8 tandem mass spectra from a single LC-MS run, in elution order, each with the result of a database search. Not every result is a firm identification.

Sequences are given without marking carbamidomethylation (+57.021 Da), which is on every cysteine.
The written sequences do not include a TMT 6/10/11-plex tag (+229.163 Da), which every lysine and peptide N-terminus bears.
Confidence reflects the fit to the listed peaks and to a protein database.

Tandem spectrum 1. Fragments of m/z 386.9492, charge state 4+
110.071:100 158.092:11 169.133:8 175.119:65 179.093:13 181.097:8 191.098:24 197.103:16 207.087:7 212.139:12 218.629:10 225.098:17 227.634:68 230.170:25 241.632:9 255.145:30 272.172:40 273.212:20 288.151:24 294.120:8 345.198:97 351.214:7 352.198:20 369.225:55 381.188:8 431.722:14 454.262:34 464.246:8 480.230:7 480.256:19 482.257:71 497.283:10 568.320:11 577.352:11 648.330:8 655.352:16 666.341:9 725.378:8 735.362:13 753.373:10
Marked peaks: 175.119 [y1 +R], 272.172 [y2 +P], 369.225 [y3 +P], 497.283 [y4 +Q], 568.320 [y5 +A], 655.352 [y6 +S], 345.198 [b1 +D], 482.257 [b2 +H], 241.632 [b2²⁺], 666.341 [b4 +PS], 753.373 [b5 +S], 158.092 [y1-NH3], 255.145 [y2-NH3], 351.214 [y3-H2O], 352.198 [y3-NH3], 480.256 [y4-NH3], 464.246 [b2-H2O], 648.330 [b4-H2O], 735.362 [b5-H2O], 480.230 [b7-H2O²⁺], 454.262 [a2], 725.378 [a5], 197.103 [SH-CO internal], 207.087 [SH-H2O internal], 225.098 [SH internal], 110.071 [imm(H)], 230.170 [intact tag]
Candidate: DHPSSHSAQPPR
Assignment confidence: firm
Mods: only the fixed ones
Molecular formula: C62[13C]4H102N21[15N]O21
Mass error: -1.1 ppm
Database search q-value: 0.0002
Protein match: Transforming acidic coiled-coil-containing protein 2 (TACC2, O95359)
Species: Homo sapiens
Measured neutral mass: 1543.768 Da

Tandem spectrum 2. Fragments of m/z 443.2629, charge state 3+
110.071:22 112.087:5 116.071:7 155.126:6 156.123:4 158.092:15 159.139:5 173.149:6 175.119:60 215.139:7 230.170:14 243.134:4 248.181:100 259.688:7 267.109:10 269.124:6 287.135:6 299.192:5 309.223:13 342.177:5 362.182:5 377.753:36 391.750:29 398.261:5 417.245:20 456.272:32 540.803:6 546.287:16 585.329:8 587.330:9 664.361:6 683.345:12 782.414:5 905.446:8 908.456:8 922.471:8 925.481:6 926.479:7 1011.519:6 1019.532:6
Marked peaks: 175.119 [y1 +R], 417.245 [y3 +LE], 546.287 [y4 +E], 158.092 [y1-NH3], 287.135 [y2-NH3], 112.087 [imm(R-NH3)], 230.170 [intact tag]
Candidate: TGAIIPELER
Assignment confidence: fair
Other contenders: IVSRPEELR - speculative
More than one sequence is compatible with the scan.
Measured neutral mass: 1326.767 Da

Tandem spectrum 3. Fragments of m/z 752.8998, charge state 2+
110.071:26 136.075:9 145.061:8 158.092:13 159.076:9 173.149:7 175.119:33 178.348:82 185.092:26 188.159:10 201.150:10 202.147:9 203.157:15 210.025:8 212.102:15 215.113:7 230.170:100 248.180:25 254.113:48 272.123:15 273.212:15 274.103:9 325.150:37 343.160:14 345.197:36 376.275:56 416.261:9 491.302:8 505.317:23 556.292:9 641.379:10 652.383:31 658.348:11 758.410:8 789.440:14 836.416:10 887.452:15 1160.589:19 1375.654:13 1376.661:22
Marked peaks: 376.275 [y1 +K], 491.302 [y2 +D], 836.416 [y5 +SEE], 1160.589 [y8 +PNL], 345.197 [b1 +D], 556.292 [b3 +PN], 230.170 [intact tag]
Candidate: DPNLSEEDK
Assignment confidence: firm
Mods: only the fixed ones
Molecular formula: C58[13C]8H107N13[15N]2O24
Mass error: +1.9 ppm
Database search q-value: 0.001
Protein match: Transport and Golgi organization protein 1 homolog (Mia3, Q8BI84)
Species: Mus musculus
Measured neutral mass: 1503.785 Da

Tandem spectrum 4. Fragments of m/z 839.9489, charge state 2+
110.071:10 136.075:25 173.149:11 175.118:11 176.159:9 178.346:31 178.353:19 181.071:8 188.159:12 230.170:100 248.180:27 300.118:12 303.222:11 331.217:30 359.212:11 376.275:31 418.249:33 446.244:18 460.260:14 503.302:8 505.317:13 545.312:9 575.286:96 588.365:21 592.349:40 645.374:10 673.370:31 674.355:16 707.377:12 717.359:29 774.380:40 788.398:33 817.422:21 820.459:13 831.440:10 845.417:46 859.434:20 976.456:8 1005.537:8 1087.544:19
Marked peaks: 376.275 [y1 +K], 505.317 [y2 +E], 592.349 [y3 +S], 707.377 [y4 +D], 820.459 [y5 +L], 1005.537 [y7 +NA], 331.217 [b1 +T], 460.260 [b2 +E], 575.286 [b3 +D], 674.355 [b4 +V], 788.398 [b5 +N], 859.434 [b6 +A], 1087.544 [b8 +LD], 303.222 [a1], 831.440 [prec-NH3²⁺], 230.170 [intact tag]
Candidate: TEDVNALDSEK
Assignment confidence: firm
Mods: only the fixed ones
Molecular formula: C65[13C]8H121N15[15N]2O27
Mass error: +0.3 ppm
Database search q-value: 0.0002
Protein match: Serine/threonine-protein phosphatase 6 regulatory ankyrin repeat subunit B (Ankrd44, B2RXR6)
Species: Mus musculus
Measured neutral mass: 1677.883 Da

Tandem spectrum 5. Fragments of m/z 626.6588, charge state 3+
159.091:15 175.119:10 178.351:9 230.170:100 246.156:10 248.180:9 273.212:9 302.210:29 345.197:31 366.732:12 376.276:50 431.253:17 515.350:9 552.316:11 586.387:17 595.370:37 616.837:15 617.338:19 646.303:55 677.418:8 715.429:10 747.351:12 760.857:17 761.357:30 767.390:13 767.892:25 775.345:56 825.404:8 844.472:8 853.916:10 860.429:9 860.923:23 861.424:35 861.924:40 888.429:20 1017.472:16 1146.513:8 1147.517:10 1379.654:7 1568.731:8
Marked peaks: 376.276 [y1 +K], 302.210 [y3²⁺ +AR], 366.732 [y4²⁺ +E], 431.253 [y5²⁺ +E], 552.316 [y7²⁺ +LE], 616.837 [y8²⁺ +E], 767.390 [y10²⁺ +WD], 345.197 [b1 +D], 646.303 [b3 +WD], 775.345 [b4 +E], 888.429 [b5 +L], 1017.472 [b6 +E], 1146.513 [b7 +E], 515.350 [y2-NH3], 586.387 [y3-NH3], 715.429 [y4-NH3], 844.472 [y5-NH3], 747.351 [a4], 860.429 [a5], 159.091 [imm(W)], 230.170 [intact tag], 617.338 [y8²⁺ isotope], 1147.517 [b7 isotope]
Candidate: DWDELEEEARK
Assignment confidence: firm
Mods: only the fixed ones
Molecular formula: C76[13C]8H130N18[15N]2O28
Mass error: -1.4 ppm
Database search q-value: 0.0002
Measured neutral mass: 1876.955 Da

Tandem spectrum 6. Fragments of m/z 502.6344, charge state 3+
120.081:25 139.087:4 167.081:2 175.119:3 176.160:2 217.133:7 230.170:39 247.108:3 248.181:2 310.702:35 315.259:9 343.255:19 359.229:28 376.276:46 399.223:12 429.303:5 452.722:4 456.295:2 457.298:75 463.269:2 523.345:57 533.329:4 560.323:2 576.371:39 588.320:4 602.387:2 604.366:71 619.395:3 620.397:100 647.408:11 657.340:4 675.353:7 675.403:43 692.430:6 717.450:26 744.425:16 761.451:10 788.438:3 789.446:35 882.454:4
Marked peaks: 376.276 [y1 +K], 523.345 [y2 +F], 620.397 [y3 +P], 310.702 [y3²⁺], 717.450 [y4 +P], 359.229 [y4²⁺], 343.255 [b1 +L], 457.298 [b2 +N], 604.366 [b3 +F], 675.403 [b4 +A], 789.446 [b5 +N], 602.387 [y3-H2O], 315.259 [a1], 429.303 [a2], 576.371 [a3], 647.408 [a4], 761.451 [a5], 120.081 [imm(F)], 230.170 [intact tag]
Candidate: LNFANPPFK
Assignment confidence: firm
Mods: only the fixed ones
Molecular formula: C67[13C]8H114N14[15N]2O16
Mass error: +0.4 ppm
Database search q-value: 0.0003
Protein match: Dual specificity mitogen-activated protein kinase kinase 4 (MAP2K4, P45985)
Species: Homo sapiens
Measured neutral mass: 1504.881 Da

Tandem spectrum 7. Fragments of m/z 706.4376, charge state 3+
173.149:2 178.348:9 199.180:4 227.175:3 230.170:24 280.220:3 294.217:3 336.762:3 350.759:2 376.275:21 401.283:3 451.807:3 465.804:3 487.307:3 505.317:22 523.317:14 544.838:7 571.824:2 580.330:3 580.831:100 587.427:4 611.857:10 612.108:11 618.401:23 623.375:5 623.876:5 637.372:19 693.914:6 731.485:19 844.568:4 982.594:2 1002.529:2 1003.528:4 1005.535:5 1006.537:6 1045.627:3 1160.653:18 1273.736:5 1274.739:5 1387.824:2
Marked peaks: 376.275 [y1 +K], 505.317 [y2 +E], 618.401 [y3 +L], 731.485 [y4 +L], 844.568 [y5 +I], 587.427 [b1 +K], 294.217 [b1²⁺], 350.759 [b2²⁺ +L], 401.283 [b3²⁺ +T], 465.804 [b4²⁺ +E], 1045.627 [b5 +D], 523.317 [b5²⁺], 1160.653 [b6 +D], 580.831 [b6²⁺], 1273.736 [b7 +L], 637.372 [b7²⁺], 693.914 [b8²⁺ +I], 487.307 [y2-H2O], 571.824 [b6-H2O²⁺], 199.180 [LI-CO internal], 227.175 [LI internal], 230.170 [intact tag], 1274.739 [b7 isotope]
Candidate: KLTEDDLILLEK
Assignment confidence: firm
Mods: only the fixed ones
Molecular formula: C88[13C]12H172N17[15N]3O28
Mass error: -2.5 ppm
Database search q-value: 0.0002
Protein match: Phospholipase A-2-activating protein (PLAA, Q9Y263)
Species: Homo sapiens
Measured neutral mass: 2116.291 Da

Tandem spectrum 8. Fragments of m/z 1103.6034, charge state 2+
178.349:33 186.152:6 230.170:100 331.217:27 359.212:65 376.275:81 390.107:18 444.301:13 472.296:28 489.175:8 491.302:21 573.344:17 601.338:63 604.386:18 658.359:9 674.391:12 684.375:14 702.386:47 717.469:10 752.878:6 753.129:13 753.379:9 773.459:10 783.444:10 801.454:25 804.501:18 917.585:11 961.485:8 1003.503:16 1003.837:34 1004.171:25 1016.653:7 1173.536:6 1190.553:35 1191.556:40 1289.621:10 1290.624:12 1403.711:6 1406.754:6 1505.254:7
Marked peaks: 376.275 [y1 +K], 491.302 [y2 +D], 604.386 [y3 +L], 717.469 [y4 +L], 804.501 [y5 +S], 917.585 [y6 +L], 1016.653 [y7 +V], 359.212 [b1 +E], 472.296 [b2 +L], 601.338 [b3 +E], 702.386 [b4 +T], 801.454 [b5 +V], 961.485 [b6 +C], 1190.553 [b8 +ND], 1289.621 [b9 +V], 684.375 [b4-H2O], 783.444 [b5-H2O], 1173.536 [b8-NH3], 331.217 [a1], 444.301 [a2], 573.344 [a3], 674.391 [a4], 773.459 [a5], 390.107 [CND internal], 489.175 [VCND internal], 230.170 [intact tag], 1191.556 [b8 isotope], 1290.624 [b9 isotope]
Candidate: ELETVCNDVLSLLDK
Assignment confidence: firm
Mods: only the fixed ones
Molecular formula: C90[13C]8H166N20[15N]2O32S
Mass error: -2.1 ppm
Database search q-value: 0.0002
Protein match: 14-3-3 protein eta (YWHAH, Q04917)
Species: Homo sapiens
Measured neutral mass: 2205.192 Da

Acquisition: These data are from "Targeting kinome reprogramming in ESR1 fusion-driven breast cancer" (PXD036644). Species listed for the study: Homo sapiens and Mus musculus. Sample details: material: patient-derived xenograft tumor; clinical group: ER-positive breast cancer; fraction: 05. Protein digestion was performed with trypsin. These are HCD spectra acquired on LTQ Orbitrap.